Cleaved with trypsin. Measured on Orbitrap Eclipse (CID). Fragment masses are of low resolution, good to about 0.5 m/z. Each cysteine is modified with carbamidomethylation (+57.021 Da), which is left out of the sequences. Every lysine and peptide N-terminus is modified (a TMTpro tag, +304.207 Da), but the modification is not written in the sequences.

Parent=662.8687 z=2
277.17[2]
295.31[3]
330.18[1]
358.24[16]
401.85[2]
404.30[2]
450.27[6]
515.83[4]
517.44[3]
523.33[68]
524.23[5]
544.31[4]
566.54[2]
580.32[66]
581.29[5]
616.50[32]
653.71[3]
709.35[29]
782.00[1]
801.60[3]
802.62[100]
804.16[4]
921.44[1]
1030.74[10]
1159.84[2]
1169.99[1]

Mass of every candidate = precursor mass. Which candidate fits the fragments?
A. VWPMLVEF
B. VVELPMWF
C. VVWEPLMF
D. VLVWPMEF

Best fit: D
Matching b and y ions: 5 for A, 4 for B, 3 for C and 10 for D.

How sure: near certain, 99%
Peaks accounted for:
295.31  y2
523.33  y4
709.35  y5
404.30  b1
517.44  b2
616.50  b3
802.62  b4
1030.74  b6
1159.84  b7
277.17  y2-H2O
524.23  y4 13C